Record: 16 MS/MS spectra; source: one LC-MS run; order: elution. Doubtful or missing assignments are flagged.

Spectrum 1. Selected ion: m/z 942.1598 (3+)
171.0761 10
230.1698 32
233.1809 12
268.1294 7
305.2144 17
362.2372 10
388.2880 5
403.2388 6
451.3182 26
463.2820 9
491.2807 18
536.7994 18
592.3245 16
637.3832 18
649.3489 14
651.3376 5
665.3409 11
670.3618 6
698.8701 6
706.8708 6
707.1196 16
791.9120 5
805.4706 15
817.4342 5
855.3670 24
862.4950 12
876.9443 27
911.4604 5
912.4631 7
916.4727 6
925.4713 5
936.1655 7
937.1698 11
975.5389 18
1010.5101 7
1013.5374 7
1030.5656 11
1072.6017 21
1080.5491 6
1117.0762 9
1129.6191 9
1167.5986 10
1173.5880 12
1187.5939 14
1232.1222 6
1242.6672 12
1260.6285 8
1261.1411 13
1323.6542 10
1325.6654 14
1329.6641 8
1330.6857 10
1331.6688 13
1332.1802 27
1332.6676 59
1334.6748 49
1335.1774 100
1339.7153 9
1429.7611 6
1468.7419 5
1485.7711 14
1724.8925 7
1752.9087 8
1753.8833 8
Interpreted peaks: 171.08: int P[Oxidation]G; 268.13: int GPP[Oxidation]; 305.21: intact tag; 362.24: b1; 403.24: y5^2; 451.32: y1; 463.28: a2; 491.28: b2; 536.80: y8^2; 592.32: b3; 637.38: y3; 649.35: b4; 665.34: b11^2; 670.36: y11^2; 698.87: y12^2; 791.91: b14^2; 805.47: y5; 817.43: b6; 862.50: y6; 876.94: b16^2; 916.47: b17-H2O^2; 925.47: b17^2; 936.17: prec-H2O^3; 975.54: y7; 1010.51: b19^2; 1013.54: b8-NH3; 1030.57: b8; 1072.60: y8; 1117.08: y21^2; 1129.62: y9; 1167.60: y22^2; 1187.59: b23^2; 1232.12: y23^2; 1242.67: y10; 1329.66: b11; 1339.72: y11; 1468.74: b13-NH3; 1485.77: b13; 1724.89: a16; 1752.91: b16
Likeliest peptide: [TMTpro]-GETGPAGRP[Oxidation]GEVGPP[Oxidation]GPP[Oxidation]GPAGEK[TMTpro] (0.70)

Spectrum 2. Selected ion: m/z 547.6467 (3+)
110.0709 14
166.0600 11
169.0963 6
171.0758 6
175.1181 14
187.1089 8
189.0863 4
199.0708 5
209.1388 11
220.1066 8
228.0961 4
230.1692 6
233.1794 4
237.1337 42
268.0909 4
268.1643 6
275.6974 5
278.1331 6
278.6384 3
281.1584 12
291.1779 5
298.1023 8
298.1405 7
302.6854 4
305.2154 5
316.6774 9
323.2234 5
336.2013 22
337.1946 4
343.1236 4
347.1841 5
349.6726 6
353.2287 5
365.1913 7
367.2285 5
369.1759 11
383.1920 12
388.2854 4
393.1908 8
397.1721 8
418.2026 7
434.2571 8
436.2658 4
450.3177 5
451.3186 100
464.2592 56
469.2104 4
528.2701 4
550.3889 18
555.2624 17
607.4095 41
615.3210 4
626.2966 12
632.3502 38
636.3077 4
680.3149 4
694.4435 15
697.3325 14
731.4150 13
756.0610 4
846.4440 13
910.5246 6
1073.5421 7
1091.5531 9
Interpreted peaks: 110.07: Imm-H; 169.10: int PA; 171.08: int TS-H2O; 189.09: int TS; 209.14: a2; 237.13: b2; 268.16: int PAV; 275.70: y2^2; 281.16: b5^2; 305.22: intact tag; 316.68: b6^2; 336.20: b3; 365.19: int HVQ; 383.19: int PAVD; 436.27: a4; 451.32: y1; 464.26: b4; 550.39: y2; 607.41: y3; 615.32: b6-NH3; 632.35: b6; 694.44: y4; 731.42: b7; 846.44: b8; 910.52: y6; 1073.54: b11-H2O; 1091.55: b11
Likeliest peptide: VHVQPAVDTSGVK[TMTpro] (0.99)

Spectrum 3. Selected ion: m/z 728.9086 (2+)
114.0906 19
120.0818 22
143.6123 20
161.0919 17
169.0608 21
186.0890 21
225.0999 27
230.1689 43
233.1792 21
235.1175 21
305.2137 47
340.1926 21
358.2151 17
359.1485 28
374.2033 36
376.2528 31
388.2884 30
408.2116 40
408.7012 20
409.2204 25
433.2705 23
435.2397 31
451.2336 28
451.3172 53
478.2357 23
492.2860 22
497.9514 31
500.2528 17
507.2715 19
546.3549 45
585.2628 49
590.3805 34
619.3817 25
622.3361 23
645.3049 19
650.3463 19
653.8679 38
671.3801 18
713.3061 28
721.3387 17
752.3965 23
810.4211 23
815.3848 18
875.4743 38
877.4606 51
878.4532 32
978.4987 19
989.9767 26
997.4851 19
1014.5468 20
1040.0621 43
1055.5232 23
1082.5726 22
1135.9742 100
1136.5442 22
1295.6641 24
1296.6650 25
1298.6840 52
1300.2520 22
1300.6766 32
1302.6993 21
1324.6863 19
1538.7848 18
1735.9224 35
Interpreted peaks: 305.21: intact tag; 376.25: b1; 433.27: b2; 451.32: y1; 546.35: b3; 810.42: y4; 877.46: b6
Likeliest peptide: [TMTpro]-AGLTDDEK[TMTpro] (0.65)

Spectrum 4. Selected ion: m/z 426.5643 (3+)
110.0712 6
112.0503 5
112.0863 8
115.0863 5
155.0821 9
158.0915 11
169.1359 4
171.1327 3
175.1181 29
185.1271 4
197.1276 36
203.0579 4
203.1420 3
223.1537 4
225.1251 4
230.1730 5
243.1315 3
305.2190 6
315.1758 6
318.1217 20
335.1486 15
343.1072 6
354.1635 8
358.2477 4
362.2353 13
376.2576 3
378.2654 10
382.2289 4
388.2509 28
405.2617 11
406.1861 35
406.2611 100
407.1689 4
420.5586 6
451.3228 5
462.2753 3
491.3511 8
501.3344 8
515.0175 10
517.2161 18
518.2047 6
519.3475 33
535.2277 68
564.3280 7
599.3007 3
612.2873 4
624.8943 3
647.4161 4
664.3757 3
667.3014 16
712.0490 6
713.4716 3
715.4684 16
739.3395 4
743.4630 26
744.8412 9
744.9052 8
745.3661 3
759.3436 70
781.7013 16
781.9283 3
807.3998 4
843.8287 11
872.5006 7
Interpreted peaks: 112.09: Imm-R-NH3; 158.09: y1-NH3; 175.12: y1; 197.13: int LE[Dehydrated]-CO; 225.13: int LE[Dehydrated]; 243.13: int IE; 318.12: y2-NH3; 335.15: y2; 354.16: int E[Dehydrated]IE; 378.27: a1; 406.19: y3; 406.26: b1; 420.56: prec-H2O^3; 491.35: a2; 501.33: b2-H2O; 517.22: y4-H2O; 518.20: y4-NH3; 519.35: b2; 535.23: y4; 715.47: a4; 743.46: b4; 759.34: y6; 872.50: b5
Likeliest peptide: [TMTpro]-TLE[Dehydrated]IEAC[Carbamidomethyl]R (0.85)

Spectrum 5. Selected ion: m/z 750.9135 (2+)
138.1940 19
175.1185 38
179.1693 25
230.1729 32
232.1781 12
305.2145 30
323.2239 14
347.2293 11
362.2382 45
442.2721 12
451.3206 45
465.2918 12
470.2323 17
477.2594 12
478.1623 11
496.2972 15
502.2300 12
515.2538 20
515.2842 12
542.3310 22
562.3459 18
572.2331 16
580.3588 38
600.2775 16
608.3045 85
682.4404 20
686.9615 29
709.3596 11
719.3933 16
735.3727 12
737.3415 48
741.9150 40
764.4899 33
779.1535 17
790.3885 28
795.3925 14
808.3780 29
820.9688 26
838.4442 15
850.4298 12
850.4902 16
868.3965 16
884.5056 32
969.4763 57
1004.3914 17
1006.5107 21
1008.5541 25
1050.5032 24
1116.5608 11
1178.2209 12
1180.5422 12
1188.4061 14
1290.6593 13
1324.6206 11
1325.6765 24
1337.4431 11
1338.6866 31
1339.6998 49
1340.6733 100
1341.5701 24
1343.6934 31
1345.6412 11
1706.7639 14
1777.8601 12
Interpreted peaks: 305.21: intact tag; 362.24: b1; 451.32: y1; 562.35: y2-H2O; 580.36: y2; 608.30: b3; 737.34: b4; 741.92: prec-H2O^2; 764.49: y4; 808.38: b5; 1008.55: y6; 1050.50: b7
Likeliest peptide: [TMTpro]-GMN[Deamidated]EALEK[TMTpro] (0.99)

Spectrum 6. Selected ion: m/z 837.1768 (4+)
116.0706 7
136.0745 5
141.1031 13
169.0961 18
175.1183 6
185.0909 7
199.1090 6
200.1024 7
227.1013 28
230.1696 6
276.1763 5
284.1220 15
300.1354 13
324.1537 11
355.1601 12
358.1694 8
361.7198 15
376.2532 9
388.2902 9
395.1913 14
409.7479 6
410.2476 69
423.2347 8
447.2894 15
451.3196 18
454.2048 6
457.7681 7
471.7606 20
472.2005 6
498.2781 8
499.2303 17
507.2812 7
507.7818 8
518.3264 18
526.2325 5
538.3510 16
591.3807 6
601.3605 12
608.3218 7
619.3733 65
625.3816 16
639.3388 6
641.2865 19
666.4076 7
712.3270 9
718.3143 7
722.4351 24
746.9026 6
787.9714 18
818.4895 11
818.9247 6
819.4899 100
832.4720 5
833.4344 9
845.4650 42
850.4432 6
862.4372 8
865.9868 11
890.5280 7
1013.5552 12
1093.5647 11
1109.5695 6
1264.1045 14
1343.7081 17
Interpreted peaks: 141.10: int PA-CO; 169.10: int PA; 185.09: int PS; 199.11: int TP; 200.10: int AQ; 227.10: int PE; 284.12: int PEG; 300.14: int PAM; 324.15: int PEP; 355.16: int APEG; 358.17: int ATGQ; 361.72: y4^2; 376.25: b1; 395.19: int PEPA; 410.25: y5^2; 447.29: b2; 451.32: y1; 472.20: int PDSTA; 499.23: int PAMAQ; 518.33: b3; 526.23: int PEPAM; 538.35: y2; 591.38: a4; 601.36: b4-H2O; 619.37: b4; 625.38: y3; 722.44: y4; 819.49: y5; 845.47: b6; 890.53: y6; 1013.56: b8; 1343.71: b11
Likeliest peptide: [TMTpro]-AAATPEPAMAQPDSTAPEGATGQAPPSSK[TMTpro] selected as M+1 (0.90)

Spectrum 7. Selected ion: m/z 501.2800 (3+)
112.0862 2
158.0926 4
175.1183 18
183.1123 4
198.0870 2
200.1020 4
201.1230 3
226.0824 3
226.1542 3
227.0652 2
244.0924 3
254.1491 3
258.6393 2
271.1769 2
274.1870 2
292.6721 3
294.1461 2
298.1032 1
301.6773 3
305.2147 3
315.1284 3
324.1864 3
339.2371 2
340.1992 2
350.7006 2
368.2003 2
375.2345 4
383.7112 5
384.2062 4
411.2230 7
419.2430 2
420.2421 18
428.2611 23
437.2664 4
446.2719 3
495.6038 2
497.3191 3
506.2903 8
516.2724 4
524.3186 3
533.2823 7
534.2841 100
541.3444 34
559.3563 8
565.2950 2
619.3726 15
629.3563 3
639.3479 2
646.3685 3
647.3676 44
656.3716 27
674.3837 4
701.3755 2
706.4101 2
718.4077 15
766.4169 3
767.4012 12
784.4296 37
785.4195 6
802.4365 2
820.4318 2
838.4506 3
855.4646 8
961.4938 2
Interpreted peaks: no ion series assigned
Likeliest peptide: no confident match

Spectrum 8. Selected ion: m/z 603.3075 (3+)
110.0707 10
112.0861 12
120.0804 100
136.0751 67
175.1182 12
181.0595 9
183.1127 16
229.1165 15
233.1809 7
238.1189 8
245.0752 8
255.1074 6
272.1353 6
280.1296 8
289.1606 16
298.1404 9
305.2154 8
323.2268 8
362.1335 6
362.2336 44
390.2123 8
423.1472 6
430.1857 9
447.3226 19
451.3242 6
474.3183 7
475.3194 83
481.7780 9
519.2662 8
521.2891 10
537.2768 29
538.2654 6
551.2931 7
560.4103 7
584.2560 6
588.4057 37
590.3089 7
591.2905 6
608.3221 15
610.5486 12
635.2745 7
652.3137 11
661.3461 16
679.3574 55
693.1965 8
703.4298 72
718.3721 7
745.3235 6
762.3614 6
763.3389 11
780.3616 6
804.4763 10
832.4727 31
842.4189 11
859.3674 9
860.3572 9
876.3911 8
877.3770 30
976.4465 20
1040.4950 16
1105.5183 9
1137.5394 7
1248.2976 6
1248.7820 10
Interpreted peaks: 112.09: Imm-R-NH3; 120.08: Imm-F; 175.12: y1; 229.12: int ID; 245.08: int DE; 272.14: y2-NH3; 289.16: y2; 305.22: intact tag; 362.23: b1; 390.21: y3; 430.19: y7-H2O^2; 447.32: a2; 475.32: b2; 519.27: y4-H2O; 537.28: y4; 560.41: a3; 588.41: b3; 635.27: y5-NH3; 703.43: b4; 763.34: y6-NH3; 780.36: y6; 804.48: a5; 832.47: b5; 859.37: y7-H2O; 860.36: y7-NH3; 877.38: y7; 976.45: y8
Likeliest peptide: [TMTpro]-GLIDEVN[Ammonia-loss]QDFTNR (0.65); or [TMTpro]-GLIDEVNQ[Ammonia-loss]DFTNR (0.05)
These differ only in where the modification sits.

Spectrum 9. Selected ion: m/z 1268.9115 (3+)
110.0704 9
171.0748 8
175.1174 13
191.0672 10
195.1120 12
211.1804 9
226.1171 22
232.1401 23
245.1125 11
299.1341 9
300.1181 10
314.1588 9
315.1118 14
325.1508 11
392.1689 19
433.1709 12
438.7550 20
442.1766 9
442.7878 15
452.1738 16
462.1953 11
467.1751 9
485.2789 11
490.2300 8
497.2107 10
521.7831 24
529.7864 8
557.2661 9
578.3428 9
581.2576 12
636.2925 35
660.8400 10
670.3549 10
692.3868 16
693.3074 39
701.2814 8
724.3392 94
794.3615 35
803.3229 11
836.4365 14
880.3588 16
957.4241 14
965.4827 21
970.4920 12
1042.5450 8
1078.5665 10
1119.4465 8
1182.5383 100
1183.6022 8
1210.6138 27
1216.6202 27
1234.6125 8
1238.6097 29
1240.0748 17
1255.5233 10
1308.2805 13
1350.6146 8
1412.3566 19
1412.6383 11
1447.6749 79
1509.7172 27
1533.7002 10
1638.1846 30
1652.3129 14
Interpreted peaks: 175.12: y1; 195.11: int PP; 226.12: int PQ; 232.14: y2; 299.13: int PGSG; 392.17: y3; 490.23: int PQYT; 557.27: int PAPQY; 636.29: y5; 692.39: b4; 693.31: y6; 724.34: y13^2; 794.36: y7; 836.44: b6; 957.42: y8; 965.48: b7; 1078.57: b8; 1182.54: y10; 1238.61: b9; 1350.61: y12; 1447.67: y13; 1509.72: b12
Likeliest peptide: [TMTpro]-QASTGSELC[Carbamidomethyl]SPSPGSGSFGEEPPAPQYTGPFC[Carbamidomethyl]GR selected as M+1 (0.99)

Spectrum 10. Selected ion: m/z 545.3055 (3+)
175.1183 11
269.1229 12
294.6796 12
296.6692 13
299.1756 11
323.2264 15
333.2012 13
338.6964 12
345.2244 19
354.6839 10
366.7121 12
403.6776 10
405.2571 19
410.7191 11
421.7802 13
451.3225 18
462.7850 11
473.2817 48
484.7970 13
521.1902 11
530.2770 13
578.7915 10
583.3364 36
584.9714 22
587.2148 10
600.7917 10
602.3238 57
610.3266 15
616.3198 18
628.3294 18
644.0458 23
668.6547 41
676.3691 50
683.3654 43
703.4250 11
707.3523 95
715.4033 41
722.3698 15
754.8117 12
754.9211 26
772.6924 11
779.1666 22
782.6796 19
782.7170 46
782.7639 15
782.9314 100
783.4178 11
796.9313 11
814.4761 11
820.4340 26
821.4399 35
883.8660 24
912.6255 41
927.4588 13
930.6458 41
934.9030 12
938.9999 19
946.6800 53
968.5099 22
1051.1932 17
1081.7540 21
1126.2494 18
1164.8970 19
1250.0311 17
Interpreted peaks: 175.12: y1; 345.22: y3; 473.28: y5; 602.32: y6; 707.35: b4; 715.40: y7; 814.48: y8; 820.43: b5
Likeliest peptide: [TMTpro]-SAEDLVLEGAGLR (0.99)
Cleavage: one end was not made by the enzyme

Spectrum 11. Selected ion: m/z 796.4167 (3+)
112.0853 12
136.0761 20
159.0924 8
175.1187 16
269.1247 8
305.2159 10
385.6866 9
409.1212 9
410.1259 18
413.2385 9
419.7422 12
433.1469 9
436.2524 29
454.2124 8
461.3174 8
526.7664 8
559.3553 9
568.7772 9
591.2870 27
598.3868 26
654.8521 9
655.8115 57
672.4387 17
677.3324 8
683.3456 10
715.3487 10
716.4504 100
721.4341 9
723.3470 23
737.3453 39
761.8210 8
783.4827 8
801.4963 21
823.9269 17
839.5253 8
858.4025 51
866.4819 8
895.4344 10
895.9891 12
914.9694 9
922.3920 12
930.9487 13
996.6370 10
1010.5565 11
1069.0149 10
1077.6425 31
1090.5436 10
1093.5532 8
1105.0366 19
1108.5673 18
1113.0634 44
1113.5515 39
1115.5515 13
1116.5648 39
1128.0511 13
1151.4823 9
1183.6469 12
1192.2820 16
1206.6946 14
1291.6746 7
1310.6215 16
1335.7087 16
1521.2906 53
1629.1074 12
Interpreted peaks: 112.09: Imm-R-NH3; 136.08: Imm-Y; 175.12: y1; 305.22: intact tag; 413.24: int EILG; 461.32: b1; 526.77: b6^2; 559.36: y5; 591.29: b7^2; 655.81: b8^2; 672.44: y6; 737.35: b9^2; 783.48: y7-H2O; 801.50: y7; 858.40: b11^2; 866.48: b4; 1077.64: y9; 1206.69: y10; 1310.62: b8; 1335.71: y11
Likeliest peptide: [TMTpro]-REFEGEEEYLEILGITR (0.99)
Cleavage: one end was not made by the enzyme

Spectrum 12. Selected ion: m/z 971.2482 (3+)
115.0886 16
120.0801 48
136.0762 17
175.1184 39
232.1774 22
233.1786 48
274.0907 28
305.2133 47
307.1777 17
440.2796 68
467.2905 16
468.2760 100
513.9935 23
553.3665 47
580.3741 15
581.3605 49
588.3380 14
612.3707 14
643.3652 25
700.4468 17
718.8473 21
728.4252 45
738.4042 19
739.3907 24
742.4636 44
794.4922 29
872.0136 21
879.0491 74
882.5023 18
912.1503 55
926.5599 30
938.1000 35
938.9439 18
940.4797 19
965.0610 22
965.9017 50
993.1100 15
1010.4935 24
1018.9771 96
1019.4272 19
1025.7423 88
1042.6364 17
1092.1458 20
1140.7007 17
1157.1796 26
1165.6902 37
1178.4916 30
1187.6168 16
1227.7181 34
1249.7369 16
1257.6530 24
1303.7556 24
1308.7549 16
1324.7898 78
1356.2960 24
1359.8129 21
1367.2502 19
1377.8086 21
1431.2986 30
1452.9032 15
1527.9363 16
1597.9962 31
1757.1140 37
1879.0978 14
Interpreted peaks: 120.08: Imm-F; 136.08: Imm-Y; 175.12: y1; 305.21: intact tag; 440.28: a1; 468.28: b1; 553.37: a2; 581.36: b2; 700.45: a3; 728.43: b3; 742.46: y6; 879.05: y13^2; 926.56: b11-H2O^2; 993.11: y15^2; 1092.15: y17^2; 1140.70: y10; 1157.18: y18-NH3^2; 1165.69: y18^2; 1227.72: y11; 1324.79: y12; 1359.81: b19-H2O^2; 1757.11: y13
Likeliest peptide: [TMTpro]-YIFPTLDK[TMTpro]PSVVSLQNLIVR selected as M+1 (0.99)

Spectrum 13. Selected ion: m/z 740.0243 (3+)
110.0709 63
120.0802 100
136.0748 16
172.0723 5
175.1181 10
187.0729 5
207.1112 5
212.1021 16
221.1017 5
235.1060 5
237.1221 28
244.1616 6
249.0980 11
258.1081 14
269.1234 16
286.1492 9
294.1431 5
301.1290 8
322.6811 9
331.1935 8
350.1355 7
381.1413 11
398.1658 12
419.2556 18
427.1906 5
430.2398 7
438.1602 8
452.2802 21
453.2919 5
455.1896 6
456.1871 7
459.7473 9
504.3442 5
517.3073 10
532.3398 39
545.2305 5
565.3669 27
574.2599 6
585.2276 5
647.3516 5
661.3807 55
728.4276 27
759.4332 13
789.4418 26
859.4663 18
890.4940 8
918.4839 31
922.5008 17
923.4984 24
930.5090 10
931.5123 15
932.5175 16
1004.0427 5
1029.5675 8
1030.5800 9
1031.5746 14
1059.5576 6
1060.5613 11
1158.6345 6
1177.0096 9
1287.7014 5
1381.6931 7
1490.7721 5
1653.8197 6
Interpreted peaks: 120.08: Imm-F; 237.12: y2; 269.12: int GPN; 350.14: int SFD; 398.17: int PNGE; 419.26: b1; 504.34: a2; 532.34: b2; 545.23: int PNGEF; 661.38: b3; 789.44: b4; 918.48: b5; 1031.57: b6
Likeliest peptide: [TMTpro]-NLEQEISFDFGPNGEFA (0.90)
Cleavage: one end was not made by the enzyme

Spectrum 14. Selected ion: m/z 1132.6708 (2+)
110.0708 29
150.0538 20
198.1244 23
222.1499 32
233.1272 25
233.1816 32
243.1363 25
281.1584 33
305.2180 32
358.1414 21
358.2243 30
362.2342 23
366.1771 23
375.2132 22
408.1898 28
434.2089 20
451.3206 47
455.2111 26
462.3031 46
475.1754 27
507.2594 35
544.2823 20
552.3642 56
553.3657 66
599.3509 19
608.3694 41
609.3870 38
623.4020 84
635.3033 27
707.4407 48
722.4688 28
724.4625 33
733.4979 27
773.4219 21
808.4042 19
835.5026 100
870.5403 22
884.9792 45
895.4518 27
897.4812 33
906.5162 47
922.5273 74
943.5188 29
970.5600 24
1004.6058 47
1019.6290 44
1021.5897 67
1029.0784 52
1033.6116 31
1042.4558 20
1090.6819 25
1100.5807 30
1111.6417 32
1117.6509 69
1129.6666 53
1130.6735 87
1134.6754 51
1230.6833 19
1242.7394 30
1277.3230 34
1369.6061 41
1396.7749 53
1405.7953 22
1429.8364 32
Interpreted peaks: 362.23: b1; 408.19: int PYF; 451.32: y1; 507.26: int PYFV; 552.36: y2; 553.37: y2 isotope; 608.37: b3; 623.40: y3; 707.44: b4; 722.47: y4; 835.50: b5; 922.53: b6; 1021.59: b7; 1111.64: y7-H2O; 1117.65: b8-NH3; 1129.67: y7; 1130.67: y7 isotope; 1134.68: b8; 1242.74: y8
Likeliest peptide: [TMTpro]-GVFVQSVLPYFVATK[TMTpro] selected as M+1 (0.99)

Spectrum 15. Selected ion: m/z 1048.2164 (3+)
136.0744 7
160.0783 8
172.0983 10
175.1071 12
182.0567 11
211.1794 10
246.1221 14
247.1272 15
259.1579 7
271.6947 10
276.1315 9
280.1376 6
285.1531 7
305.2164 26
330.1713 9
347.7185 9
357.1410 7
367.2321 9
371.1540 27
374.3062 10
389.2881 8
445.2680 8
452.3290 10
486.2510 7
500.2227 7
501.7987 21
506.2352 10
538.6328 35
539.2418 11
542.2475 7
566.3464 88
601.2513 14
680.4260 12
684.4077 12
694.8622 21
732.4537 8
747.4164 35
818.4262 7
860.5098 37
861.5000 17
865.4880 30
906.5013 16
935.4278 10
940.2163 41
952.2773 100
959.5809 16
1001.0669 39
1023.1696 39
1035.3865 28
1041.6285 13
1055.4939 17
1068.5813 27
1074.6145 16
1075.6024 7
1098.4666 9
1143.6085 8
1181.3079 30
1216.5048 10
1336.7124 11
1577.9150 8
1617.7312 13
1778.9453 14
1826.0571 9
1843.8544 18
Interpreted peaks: 305.22: intact tag; 566.35: y2; 747.42: b4; 860.51: b5; 959.58: b6; 1074.61: b7; 1143.61: b8-H2O
Likeliest peptide: [TMTpro]-DDLVLVDSPGTDVTTELDSWIDK[TMTpro] selected as M+1 (0.55)

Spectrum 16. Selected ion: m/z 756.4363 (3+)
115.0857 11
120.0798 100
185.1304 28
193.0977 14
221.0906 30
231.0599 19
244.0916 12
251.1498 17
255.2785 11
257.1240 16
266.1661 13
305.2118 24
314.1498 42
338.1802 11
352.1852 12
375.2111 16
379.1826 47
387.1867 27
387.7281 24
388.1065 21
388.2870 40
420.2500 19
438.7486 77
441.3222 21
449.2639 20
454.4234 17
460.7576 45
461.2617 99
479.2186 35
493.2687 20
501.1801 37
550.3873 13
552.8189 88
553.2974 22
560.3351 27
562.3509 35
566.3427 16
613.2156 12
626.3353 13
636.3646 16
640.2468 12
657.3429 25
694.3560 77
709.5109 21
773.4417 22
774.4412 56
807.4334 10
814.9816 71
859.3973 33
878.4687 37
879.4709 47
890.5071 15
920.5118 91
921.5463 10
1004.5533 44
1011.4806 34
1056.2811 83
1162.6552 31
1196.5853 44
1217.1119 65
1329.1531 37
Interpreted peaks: 120.08: Imm-F; 305.21: intact tag; 338.18: y2; 449.26: b2; 562.35: b3; 694.36: y6; 773.44: b5; 774.44: b5 isotope; 807.43: y7; 878.47: y8; 879.47: y8 isotope; 920.51: b6
Likeliest peptide: [TMTpro]-SGLPNFLAVALALGELGYR selected as M+2 (0.90)

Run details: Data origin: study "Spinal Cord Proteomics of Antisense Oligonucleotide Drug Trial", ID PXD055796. The sample under study is from Homo sapiens. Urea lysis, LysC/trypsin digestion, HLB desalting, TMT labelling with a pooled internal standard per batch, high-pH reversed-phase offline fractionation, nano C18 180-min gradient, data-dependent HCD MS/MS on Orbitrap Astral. Sample details: run type: fraction series; material: spinal cord tissue; extract: high-pH reversed-phase peptide fraction; fraction: 57. Proteins were cut into peptides with trypsin. Instrument: Orbitrap Astral (fragmentation by HCD).